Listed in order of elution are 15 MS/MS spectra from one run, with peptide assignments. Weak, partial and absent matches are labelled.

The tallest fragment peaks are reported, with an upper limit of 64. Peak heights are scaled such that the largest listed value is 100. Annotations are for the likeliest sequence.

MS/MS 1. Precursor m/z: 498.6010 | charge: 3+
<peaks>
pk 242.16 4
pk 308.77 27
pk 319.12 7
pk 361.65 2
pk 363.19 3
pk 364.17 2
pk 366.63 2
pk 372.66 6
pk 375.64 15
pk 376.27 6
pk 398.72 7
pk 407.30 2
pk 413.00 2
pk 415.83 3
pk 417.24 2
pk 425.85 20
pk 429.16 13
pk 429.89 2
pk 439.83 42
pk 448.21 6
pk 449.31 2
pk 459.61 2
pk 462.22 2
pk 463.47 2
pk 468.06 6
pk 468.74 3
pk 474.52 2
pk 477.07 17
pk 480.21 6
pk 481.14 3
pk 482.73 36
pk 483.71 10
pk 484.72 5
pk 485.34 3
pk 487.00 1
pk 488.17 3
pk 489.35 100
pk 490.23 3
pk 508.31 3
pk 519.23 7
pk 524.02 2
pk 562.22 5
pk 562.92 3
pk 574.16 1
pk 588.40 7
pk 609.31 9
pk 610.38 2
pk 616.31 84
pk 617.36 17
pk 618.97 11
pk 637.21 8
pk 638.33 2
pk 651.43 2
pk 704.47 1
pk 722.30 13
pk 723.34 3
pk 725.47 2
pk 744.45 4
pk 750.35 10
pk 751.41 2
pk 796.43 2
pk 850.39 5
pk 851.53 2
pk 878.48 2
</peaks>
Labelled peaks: 308.77: y6²⁺; 319.12: y3; 372.66: y7²⁺; 375.64: b6²⁺; 429.16: y8²⁺; 439.83: b7²⁺; 448.21: y4; 449.31: y4 iso1; 508.31: b4-H2O; 519.23: y5; 588.40: b10²⁺; 609.31: a5; 616.31: y6; 617.36: y6 iso1; 637.21: b5; 638.33: b5 iso1; 744.45: y7; 750.35: b6; 751.41: b6 iso1; 878.48: b7
Likeliest peptide: M[Oxidation]KLHE[Dehydrated]LKPAEGSR - toss-up; alternatively MKLH[Oxidation]E[Dehydrated]LKPAEGSR - long shot
The peaks do not settle the modification site.

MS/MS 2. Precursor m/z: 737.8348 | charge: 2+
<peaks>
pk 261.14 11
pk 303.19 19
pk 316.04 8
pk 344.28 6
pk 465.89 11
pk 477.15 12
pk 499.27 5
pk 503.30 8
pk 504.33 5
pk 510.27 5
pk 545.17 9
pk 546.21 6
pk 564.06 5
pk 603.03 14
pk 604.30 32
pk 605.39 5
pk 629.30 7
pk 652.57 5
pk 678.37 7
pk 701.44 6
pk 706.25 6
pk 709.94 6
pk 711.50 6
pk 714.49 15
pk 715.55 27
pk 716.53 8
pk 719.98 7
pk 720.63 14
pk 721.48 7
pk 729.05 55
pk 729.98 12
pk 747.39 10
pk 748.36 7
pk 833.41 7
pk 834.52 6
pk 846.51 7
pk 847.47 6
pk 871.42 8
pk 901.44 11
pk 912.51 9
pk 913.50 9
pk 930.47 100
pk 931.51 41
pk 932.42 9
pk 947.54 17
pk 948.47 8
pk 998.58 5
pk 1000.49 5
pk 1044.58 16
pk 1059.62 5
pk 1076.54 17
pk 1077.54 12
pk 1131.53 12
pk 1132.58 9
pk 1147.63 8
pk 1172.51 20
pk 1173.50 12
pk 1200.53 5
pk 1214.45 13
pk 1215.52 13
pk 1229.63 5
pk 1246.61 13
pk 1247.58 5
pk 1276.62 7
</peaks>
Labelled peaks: 303.19: y2; 344.28: b3; 465.89: y8²⁺; 503.30: y4; 545.17: b5; 604.30: y5; 605.39: y5 iso1; 729.05: precursor-H2O²⁺; 833.41: y7; 871.42: b8; 912.51: y8-H2O; 913.50: y8-NH3; 930.47: y8; 931.51: y8 iso1; 1044.58: y9; 1131.53: y10; 1132.58: y10 iso1; 1172.51: b11; 1173.50: b11 iso1
Likeliest peptide: M[Oxidation]VD[Dehydrated]SNPTQTAEQR - toss-up

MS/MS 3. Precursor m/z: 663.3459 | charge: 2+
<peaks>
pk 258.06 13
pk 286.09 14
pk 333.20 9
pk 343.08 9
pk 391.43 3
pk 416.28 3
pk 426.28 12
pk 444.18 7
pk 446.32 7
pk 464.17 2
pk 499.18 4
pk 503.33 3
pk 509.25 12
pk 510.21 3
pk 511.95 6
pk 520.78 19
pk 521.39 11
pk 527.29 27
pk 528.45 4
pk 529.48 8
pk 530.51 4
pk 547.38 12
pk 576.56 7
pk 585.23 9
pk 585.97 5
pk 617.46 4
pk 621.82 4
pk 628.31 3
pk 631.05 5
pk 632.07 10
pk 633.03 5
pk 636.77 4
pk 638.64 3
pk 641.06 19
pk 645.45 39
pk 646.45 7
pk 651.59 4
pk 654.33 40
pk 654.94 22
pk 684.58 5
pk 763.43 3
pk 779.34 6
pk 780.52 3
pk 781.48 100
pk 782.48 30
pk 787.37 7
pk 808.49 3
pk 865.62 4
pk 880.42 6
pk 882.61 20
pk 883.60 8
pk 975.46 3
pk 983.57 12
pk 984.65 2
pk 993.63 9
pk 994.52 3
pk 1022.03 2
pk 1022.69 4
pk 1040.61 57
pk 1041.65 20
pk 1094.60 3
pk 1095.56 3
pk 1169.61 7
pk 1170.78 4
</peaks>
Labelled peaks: 258.06: a2; 286.09: b2; 333.20: y3; 343.08: b3 or y6²⁺; 391.43: y7²⁺; 416.28: a4; 426.28: b4-H2O; 444.18: b4; 446.32: y4; 520.78: y10²⁺; 527.29: b5-H2O; 528.45: b5-H2O iso1; 547.38: y5; 585.23: y11²⁺; 654.33: precursor-H2O²⁺; 763.43: y7-H2O; 779.34: b7; 780.52: b7 iso1; 781.48: y7; 782.48: y7 iso1; 880.42: b8; 882.61: y8; 883.60: y8 iso1; 975.46: b9-H2O; 983.57: y9; 984.65: y9 iso1; 993.63: b9; 994.52: b9 iso1; 1040.61: y10; 1041.65: y10 iso1; 1094.60: b10; 1095.56: b10 iso1; 1169.61: y11; 1170.78: y11 iso1
Likeliest peptide: [Carbamidomethyl]-VEGTTPHTITGR - very likely
PTMs: carbamidomethylation on the N-terminus
Molecular formula: C55H92N18O20
Calculated mass: 1324.6735 Da
Precursor mass error: +2.8 ppm
Protein's organism: Staphylococcus aureus

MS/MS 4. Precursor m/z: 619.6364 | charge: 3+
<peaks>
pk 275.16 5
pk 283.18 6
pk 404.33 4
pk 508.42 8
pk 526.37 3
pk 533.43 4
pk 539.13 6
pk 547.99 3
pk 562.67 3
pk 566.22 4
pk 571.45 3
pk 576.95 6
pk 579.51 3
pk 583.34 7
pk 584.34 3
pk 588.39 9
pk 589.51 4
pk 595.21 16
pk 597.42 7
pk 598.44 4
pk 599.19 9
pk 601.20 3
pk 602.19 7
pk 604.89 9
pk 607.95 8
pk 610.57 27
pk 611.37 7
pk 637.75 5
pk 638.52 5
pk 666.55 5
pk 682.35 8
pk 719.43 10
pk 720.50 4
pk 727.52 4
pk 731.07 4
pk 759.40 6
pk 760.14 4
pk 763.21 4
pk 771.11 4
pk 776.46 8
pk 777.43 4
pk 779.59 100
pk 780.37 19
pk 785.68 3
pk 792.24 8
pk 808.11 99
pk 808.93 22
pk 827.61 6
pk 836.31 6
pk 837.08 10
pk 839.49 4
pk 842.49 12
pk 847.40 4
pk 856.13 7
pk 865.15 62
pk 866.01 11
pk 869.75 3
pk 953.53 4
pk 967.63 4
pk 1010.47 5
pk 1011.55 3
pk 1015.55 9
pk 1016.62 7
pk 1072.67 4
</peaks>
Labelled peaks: 275.16: y3; 404.33: y4; 508.42: y9²⁺; 533.43: y5; 583.34: b5; 584.34: b5 iso1; 588.39: y10²⁺; 682.35: b6; 719.43: y6; 720.50: y6 iso1; 727.52: b12²⁺; 731.07: y13²⁺; 779.59: y14²⁺; 842.49: b7; 856.13: b15²⁺; 1010.47: b9; 1011.55: b9 iso1; 1015.55: y9; 1016.62: y9 iso1
Likeliest peptide: [Carbamidomethyl]-KNPGEVC[Carbamidomethyl]PAKWEEGAK - toss-up; alternatively K[Carbamidomethyl]NPGEVC[Carbamidomethyl]PAKWEEGAK - long shot; alternatively KNPGE[Carbamidomethyl]VC[Carbamidomethyl]PAKWEEGAK - long shot
The peaks do not settle the modification site.

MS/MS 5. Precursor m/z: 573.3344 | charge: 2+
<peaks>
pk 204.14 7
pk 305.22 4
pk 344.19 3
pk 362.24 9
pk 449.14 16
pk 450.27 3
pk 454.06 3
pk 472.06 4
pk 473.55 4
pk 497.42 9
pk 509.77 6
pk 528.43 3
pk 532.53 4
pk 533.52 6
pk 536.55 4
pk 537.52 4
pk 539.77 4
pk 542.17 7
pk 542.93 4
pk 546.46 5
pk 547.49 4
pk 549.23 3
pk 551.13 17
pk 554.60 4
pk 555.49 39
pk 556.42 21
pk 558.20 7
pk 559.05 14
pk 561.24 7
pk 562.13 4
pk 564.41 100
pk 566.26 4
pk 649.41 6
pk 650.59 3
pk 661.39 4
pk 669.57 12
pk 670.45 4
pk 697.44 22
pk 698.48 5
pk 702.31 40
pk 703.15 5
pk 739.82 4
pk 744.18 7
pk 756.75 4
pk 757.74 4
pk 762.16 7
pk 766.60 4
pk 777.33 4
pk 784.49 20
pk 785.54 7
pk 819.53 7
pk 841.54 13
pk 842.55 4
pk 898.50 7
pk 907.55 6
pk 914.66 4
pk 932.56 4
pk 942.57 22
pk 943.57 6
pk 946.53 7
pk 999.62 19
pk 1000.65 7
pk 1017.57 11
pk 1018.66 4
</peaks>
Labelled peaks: 204.14: y2; 305.22: y3; 344.19: y4-H2O; 362.24: y4; 449.14: y5; 450.27: y5 iso1; 497.42: b4; 564.41: precursor-H2O²⁺; 649.41: y7; 650.59: y7 iso1; 669.57: a6; 697.44: b6; 698.48: b6 iso1; 784.49: b7; 785.54: b7 iso1; 819.53: y9; 841.54: b8; 842.55: b8 iso1; 932.56: y10; 942.57: b9; 943.57: b9 iso1; 999.62: b10; 1000.65: b10 iso1
Likeliest peptide: [Carbamidomethyl]-RLGISLSGTGK - very likely
PTMs: carbamidomethylation on the N-terminus
Molecular formula: C48H88N16O16
Calculated mass: 1144.6564 Da
Precursor mass error: -1.9 ppm
Protein's organism: Staphylococcus aureus

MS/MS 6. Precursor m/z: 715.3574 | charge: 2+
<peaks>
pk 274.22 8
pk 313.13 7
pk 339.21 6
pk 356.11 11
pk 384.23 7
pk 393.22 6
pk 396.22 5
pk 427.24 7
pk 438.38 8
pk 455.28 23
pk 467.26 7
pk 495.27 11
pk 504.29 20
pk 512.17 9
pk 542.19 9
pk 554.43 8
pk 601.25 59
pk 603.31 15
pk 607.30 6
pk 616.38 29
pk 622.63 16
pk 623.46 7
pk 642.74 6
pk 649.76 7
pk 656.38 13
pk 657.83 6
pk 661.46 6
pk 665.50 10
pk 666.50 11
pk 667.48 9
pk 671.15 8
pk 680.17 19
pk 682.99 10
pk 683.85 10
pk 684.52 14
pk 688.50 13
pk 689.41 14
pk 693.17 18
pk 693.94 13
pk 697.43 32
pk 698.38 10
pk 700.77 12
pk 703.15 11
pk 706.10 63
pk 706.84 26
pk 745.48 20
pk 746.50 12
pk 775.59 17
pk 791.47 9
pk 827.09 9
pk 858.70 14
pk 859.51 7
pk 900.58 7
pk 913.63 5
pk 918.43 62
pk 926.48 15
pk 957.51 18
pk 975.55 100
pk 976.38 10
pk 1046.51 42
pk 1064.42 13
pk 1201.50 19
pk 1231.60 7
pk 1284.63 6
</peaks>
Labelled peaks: 274.22: y2; 313.13: b3; 384.23: b4; 427.24: a5; 438.38: b5-NH3; 455.28: b5; 495.27: b6-NH3; 504.29: y4; 512.17: b6; 603.31: y5; 607.30: y11-H2O²⁺; 616.38: y11²⁺; 706.10: precursor-H2O²⁺; 900.58: y7-H2O; 918.43: y7; 926.48: b9; 975.55: y8; 976.38: y8 iso1; 1046.51: y9; 1231.60: y11
Likeliest peptide: VVNAAGPW[Dioxidation]VDDVR - very likely
PTMs: dioxidation on W8
Molecular formula: C62H96N18O21
Calculated mass: 1428.6997 Da
Precursor mass error: +0.4 ppm
Protein's organism: Staphylococcus aureus

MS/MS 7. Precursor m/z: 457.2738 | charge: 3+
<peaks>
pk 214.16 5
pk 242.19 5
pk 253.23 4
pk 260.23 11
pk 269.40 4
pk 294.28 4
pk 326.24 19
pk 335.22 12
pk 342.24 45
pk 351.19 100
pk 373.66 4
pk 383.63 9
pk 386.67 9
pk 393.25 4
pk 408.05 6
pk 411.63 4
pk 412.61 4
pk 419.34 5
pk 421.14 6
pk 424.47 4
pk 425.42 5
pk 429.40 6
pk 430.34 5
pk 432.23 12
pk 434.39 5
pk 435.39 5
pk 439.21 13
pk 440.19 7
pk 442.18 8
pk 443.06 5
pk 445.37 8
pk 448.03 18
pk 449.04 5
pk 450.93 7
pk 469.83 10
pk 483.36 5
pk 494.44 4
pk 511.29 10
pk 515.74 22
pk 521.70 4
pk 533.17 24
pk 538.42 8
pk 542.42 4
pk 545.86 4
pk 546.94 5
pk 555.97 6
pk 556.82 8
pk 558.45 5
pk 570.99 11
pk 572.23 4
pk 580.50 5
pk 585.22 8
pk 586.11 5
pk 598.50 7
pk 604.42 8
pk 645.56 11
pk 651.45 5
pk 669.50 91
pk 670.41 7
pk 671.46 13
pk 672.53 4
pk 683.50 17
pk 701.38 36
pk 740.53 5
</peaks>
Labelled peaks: 260.23: y2; 326.24: b6-H2O²⁺; 335.22: b6²⁺; 342.24: y7-H2O²⁺; 351.19: y7²⁺; 383.63: b7²⁺; 386.67: y8²⁺; 432.23: y4; 469.83: b9²⁺; 511.29: b4; 533.17: y5; 598.50: b5; 604.42: y6; 669.50: b6; 670.41: b6 iso1; 701.38: y7
Likeliest peptide: [Carbamidomethyl]-KVLISAPATGDLK - toss-up; alternatively K[Carbamidomethyl]VLISAPATGDLK - long shot
The peaks do not settle the modification site.

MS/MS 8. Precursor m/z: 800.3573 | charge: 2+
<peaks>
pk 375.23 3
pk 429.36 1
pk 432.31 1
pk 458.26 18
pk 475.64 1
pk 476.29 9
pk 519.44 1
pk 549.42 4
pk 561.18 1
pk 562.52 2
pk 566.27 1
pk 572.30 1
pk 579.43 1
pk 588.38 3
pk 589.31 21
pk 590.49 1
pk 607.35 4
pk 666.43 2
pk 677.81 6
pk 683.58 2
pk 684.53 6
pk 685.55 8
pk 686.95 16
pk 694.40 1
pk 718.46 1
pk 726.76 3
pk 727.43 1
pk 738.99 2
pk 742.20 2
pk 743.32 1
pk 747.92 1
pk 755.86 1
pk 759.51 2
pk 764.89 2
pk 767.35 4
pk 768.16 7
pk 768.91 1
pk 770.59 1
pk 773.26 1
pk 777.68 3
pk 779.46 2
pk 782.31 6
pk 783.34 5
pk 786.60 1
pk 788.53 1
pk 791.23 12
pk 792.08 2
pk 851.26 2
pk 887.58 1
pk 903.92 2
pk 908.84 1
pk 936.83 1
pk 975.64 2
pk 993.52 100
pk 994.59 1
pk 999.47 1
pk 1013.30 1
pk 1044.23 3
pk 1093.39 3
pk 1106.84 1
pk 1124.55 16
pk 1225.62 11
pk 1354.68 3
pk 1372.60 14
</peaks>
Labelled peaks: 375.23: b3; 458.26: b4-H2O; 476.29: b4; 589.31: b5-H2O; 590.49: b5-H2O iso1; 607.35: b5; 666.43: y5; 677.81: y11-H2O²⁺; 686.95: y11²⁺; 767.35: y6; 791.23: precursor-H2O²⁺; 993.52: y8; 994.59: y8 iso1; 1124.55: y9; 1225.62: y10; 1354.68: y11-H2O; 1372.60: y11
Likeliest peptide: [Carbamidomethyl]-AVFTMPETM[Oxidation]SQER - toss-up

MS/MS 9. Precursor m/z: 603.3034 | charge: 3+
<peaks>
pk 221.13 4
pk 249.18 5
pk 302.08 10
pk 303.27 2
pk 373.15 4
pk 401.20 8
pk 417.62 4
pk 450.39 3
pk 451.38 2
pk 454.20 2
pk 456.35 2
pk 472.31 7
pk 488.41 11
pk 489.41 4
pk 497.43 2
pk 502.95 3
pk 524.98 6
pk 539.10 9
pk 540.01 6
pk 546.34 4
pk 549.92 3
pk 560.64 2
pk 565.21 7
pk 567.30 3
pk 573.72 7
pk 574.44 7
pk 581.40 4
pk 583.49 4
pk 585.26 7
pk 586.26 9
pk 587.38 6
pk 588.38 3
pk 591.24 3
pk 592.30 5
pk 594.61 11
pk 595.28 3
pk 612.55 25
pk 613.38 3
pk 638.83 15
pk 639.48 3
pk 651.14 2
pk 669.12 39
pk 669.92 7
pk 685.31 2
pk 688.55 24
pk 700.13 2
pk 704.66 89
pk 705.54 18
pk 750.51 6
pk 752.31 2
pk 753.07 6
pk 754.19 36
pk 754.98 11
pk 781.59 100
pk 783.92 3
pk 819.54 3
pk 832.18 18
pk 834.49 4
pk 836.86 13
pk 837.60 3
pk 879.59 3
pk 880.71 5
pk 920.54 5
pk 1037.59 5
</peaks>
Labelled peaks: 302.08: b3; 401.20: b4; 450.39: y3; 454.20: b5-H2O; 472.31: b5; 539.10: y8²⁺; 567.30: b6-H2O; 585.26: b6; 612.55: y9²⁺; 669.12: y10²⁺; 704.66: y11²⁺; 754.19: y12²⁺; 920.54: y7
Likeliest peptide: DGEVALFRPEEN[Deamidated]FKR - very likely
PTMs: deamidation on N12
Molecular formula: C80H122N22O26
Calculated mass: 1806.8901 Da
Precursor mass error: -0.9 ppm
Protein's organism: Staphylococcus aureus

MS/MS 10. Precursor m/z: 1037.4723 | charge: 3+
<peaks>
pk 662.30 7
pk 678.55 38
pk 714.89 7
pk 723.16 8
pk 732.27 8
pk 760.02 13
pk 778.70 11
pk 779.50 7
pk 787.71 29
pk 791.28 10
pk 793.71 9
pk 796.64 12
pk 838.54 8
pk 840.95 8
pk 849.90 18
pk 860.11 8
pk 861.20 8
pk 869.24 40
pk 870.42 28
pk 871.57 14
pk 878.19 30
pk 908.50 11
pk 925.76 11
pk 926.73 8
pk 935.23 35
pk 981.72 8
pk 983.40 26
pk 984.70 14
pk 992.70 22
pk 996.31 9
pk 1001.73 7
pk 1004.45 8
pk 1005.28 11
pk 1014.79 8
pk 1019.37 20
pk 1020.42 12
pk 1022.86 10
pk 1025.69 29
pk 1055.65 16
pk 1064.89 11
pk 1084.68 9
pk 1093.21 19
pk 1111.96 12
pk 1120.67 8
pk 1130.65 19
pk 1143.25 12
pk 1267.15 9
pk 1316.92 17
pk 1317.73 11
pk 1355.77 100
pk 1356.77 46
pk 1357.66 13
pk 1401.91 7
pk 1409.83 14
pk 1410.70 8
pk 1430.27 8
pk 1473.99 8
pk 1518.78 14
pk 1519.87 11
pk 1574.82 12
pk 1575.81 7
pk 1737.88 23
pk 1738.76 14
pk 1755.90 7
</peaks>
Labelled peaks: 662.30: b6-NH3; 678.55: y11²⁺; 732.27: b13²⁺; 760.02: y12²⁺; 869.24: b15-H2O²⁺; 908.50: b8-NH3; 983.40: y8; 1055.65: b18-H2O²⁺; 1064.89: b18²⁺ or y17²⁺; 1130.65: y9; 1143.25: y19²⁺; 1267.15: b21²⁺; 1355.77: y11; 1356.77: y11 iso1; 1430.27: b24-H2O²⁺; 1518.78: y12; 1519.87: y12 iso1; 1755.90: b15
Likeliest peptide: QYGENSFVGHSQ[Deamidated]QEYPQFLYENVMSK - toss-up; alternatively QYGENSFVGHSQQ[Deamidated]EYPQFLYENVMSK - toss-up; alternatively QYGENSFVGHSQQEYPQFLYENVMSK via the M+1 peak - long shot
Protein's organism: Staphylococcus aureus

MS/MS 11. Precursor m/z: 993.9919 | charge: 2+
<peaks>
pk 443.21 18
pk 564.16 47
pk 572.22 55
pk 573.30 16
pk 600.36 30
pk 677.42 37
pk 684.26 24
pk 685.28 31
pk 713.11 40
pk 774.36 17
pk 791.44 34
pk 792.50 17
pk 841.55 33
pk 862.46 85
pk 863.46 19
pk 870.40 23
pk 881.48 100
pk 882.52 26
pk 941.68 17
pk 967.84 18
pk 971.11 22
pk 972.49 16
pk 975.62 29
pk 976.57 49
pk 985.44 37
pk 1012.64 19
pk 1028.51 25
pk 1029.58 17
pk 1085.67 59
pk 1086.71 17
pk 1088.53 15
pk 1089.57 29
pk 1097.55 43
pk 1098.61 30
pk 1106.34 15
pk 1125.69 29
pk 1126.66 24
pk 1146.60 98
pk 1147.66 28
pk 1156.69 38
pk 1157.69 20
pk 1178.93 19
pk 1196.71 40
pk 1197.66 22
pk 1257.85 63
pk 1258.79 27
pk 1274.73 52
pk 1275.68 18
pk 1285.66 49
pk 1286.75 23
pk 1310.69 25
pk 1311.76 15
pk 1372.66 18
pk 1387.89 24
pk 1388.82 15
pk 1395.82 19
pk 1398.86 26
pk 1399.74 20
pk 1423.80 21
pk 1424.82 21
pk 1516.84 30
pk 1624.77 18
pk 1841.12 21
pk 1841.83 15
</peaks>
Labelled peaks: 443.21: a4; 564.16: y5; 600.36: b5; 677.42: y6; 774.36: y7-NH3; 791.44: y7; 792.50: y7 iso1; 841.55: b7; 862.46: y8; 863.46: y8 iso1; 881.48: b8-NH3; 882.52: b8-NH3 iso1; 975.62: y9; 985.44: precursor-H2O²⁺; 1012.64: b9; 1089.57: y10; 1125.69: b10; 1126.66: b10 iso1; 1146.60: y11; 1147.66: y11 iso1; 1196.71: b11; 1197.66: b11 iso1; 1274.73: y12; 1275.68: y12 iso1; 1310.69: b12; 1311.76: b12 iso1; 1387.89: y13; 1388.82: y13 iso1; 1395.82: a13; 1423.80: b13; 1424.82: b13 iso1; 1516.84: y14; 1624.77: b15
Likeliest peptide: M[Oxidation]IVE[Dehydrated]EIQGNIANLSNSEK - likely; alternatively M[Oxidation]IVEE[Dehydrated]IQGNIANLSNSEK - long shot
The peaks do not settle the modification site.
Protein's organism: Staphylococcus aureus

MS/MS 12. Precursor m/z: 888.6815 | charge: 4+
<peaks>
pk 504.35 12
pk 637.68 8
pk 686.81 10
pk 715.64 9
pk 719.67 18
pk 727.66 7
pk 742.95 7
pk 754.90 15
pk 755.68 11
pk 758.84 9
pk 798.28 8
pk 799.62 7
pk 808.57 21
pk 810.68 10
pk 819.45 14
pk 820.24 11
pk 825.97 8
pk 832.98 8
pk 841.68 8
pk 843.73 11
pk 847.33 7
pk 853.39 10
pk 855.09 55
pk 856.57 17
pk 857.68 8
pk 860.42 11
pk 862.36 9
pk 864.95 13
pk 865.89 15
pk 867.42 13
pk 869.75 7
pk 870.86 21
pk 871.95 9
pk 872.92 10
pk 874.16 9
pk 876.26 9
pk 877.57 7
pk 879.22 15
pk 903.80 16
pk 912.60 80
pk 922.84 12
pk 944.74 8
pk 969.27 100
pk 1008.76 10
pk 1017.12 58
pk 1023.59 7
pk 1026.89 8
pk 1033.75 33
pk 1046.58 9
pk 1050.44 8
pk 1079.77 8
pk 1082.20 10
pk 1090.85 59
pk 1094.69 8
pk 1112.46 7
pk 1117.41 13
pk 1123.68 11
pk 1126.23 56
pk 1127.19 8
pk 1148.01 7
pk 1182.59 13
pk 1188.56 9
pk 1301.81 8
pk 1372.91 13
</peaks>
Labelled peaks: 504.35: b4; 719.67: y11²⁺; 727.66: y18³⁺; 808.57: b14²⁺; 819.45: y13²⁺; 843.73: b7; 855.09: y14²⁺; 864.95: b15²⁺; 912.60: y15²⁺; 922.84: b16²⁺; 944.74: b8; 969.27: y16²⁺; 1008.76: y7; 1017.12: y26³⁺; 1033.75: y17²⁺; 1090.85: y18²⁺; 1123.68: y8; 1126.23: y19²⁺; 1182.59: y20²⁺; 1188.56: b10; 1301.81: b11; 1372.91: b12
Likeliest peptide: FKEVPELTDEIANELDAEANTVDEYK[Carbamidomethyl]ENLR - toss-up; alternatively FKEVPELTDEIANELDAEANTVDEYKE[Carbamidomethyl]NLR - long shot
The peaks do not settle the modification site.

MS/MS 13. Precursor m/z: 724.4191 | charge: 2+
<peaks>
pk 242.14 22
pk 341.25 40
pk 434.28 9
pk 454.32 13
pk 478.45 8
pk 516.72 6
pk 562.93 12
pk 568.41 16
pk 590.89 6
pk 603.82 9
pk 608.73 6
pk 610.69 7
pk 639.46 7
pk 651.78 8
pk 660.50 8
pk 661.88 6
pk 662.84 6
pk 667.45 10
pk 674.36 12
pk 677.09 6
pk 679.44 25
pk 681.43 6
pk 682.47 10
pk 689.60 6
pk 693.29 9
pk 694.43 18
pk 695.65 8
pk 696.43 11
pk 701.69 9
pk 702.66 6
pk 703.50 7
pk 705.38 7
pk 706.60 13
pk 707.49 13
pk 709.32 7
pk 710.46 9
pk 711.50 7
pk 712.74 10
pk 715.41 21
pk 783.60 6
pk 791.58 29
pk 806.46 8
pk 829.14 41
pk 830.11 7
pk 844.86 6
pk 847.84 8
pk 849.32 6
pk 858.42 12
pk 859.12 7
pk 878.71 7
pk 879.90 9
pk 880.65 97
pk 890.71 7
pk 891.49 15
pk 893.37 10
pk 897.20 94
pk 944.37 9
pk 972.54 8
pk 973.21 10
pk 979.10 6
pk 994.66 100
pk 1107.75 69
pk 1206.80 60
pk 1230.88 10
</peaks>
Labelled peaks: 242.14: b2; 341.25: b3; 454.32: b4; 478.45: y4; 568.41: b5; 639.46: y12²⁺; 715.41: precursor-H2O²⁺; 783.60: y7; 880.65: y8; 994.66: y9; 1107.75: y10; 1206.80: y11; 1230.88: b11
Likeliest peptide: [Carbamidomethyl]-LAVINPFGTFIAK - likely

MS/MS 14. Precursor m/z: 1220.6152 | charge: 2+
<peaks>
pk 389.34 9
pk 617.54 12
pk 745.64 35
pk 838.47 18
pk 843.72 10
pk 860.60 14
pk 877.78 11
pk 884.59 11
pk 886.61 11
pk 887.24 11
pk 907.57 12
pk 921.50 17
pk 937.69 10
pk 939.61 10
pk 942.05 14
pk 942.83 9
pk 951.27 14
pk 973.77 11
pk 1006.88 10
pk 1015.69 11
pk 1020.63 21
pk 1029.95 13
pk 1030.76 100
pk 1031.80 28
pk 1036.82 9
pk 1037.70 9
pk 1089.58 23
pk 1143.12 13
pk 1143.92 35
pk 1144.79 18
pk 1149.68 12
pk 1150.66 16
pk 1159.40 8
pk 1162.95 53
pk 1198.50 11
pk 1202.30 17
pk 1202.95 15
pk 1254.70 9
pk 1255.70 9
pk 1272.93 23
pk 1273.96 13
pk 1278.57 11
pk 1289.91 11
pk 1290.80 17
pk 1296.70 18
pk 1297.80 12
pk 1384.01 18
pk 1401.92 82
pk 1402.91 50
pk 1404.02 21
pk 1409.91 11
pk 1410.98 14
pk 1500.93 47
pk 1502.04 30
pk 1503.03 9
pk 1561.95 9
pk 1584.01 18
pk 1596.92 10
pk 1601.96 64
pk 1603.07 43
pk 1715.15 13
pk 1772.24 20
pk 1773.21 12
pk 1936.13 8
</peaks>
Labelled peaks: 389.34: y3; 617.54: y5; 745.64: y6; 838.47: b7; 860.60: y7; 877.78: y16-H2O²⁺; 886.61: y16²⁺; 921.50: b8-H2O; 939.61: b8; 951.27: y17²⁺; 973.77: y8; 1006.88: y18-H2O²⁺; 1015.69: y18²⁺; 1020.63: b9-H2O; 1030.76: y9; 1031.80: y9 iso1; 1143.92: y10; 1144.79: y10 iso1; 1149.68: b10-H2O; 1162.95: y20²⁺; 1272.93: y11; 1273.96: y11 iso1; 1296.70: b11; 1297.80: b11 iso1; 1401.92: y12; 1402.91: y12 iso1; 1409.91: b12; 1500.93: y13; 1502.04: y13 iso1; 1561.95: b14-H2O; 1584.01: y14-H2O; 1601.96: y14; 1603.07: y14 iso1; 1715.15: y15; 1772.24: y16; 1773.21: y16 iso1; 1936.13: b17
Likeliest peptide: DFFEEGLTVEEIGLDKLDLEK via the M+1 peak - near certain
PTMs: none
Molecular formula: C110H171N23O39
Calculated mass: 2438.2105 Da
Protein's organism: Staphylococcus aureus

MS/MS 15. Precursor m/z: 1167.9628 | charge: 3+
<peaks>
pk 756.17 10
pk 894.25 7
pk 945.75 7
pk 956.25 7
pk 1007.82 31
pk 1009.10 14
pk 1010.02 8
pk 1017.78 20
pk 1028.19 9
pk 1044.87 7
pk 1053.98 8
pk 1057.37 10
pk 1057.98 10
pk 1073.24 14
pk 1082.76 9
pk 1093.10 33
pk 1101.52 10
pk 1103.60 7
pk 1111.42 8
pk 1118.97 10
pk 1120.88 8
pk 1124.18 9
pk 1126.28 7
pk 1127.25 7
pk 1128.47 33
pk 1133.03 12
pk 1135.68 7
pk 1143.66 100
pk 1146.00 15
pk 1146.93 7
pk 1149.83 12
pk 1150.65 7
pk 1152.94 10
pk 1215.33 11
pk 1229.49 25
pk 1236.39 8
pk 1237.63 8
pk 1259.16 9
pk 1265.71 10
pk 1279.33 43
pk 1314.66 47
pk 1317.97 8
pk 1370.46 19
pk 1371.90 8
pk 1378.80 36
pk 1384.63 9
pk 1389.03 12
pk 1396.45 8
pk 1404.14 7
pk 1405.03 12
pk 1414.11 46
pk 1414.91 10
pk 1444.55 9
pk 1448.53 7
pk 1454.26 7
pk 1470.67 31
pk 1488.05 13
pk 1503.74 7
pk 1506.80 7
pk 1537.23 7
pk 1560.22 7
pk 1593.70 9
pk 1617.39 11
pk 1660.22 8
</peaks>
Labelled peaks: 945.75: b10; 1017.78: y9; 1044.87: b11; 1057.98: y19²⁺; 1073.24: b22²⁺; 1093.10: y20²⁺; 1146.00: y10; 1146.93: y10 iso1; 1259.16: y11; 1279.33: y24²⁺; 1314.66: y25²⁺; 1317.97: b14; 1371.90: b15-NH3; 1378.80: y26²⁺; 1389.03: b15 or b28-H2O²⁺; 1488.05: b16; 1506.80: y29²⁺; 1593.70: y31²⁺
Likeliest peptide: GMQSSALAQAVMAAAVNIDN[Deamidated]LSVIKPVIMPVAYK - toss-up; alternatively GMQSSALAQAVMAAAVN[Deamidated]IDNLSVIKPVIMPVAYK - toss-up
The peaks do not settle the modification site.
Protein's organism: Staphylococcus aureus

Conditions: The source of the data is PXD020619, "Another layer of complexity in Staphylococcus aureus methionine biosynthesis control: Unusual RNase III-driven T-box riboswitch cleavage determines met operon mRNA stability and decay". Taxon: Staphylococcus aureus subsp. aureus str. Newman. Experimental condition: strain: Newman; material: cells; medium: chemically defined medium without methionine; treatment: methionine addition after methionine deprivation; dose: 10 mM methionine; time: 60 min after methionine addition; method: Orbitrap Elite, label-free. Digested with trypsin. The experiment used CID for fragmentation. Low-resolution MS/MS; allow 0.5 m/z on fragment masses.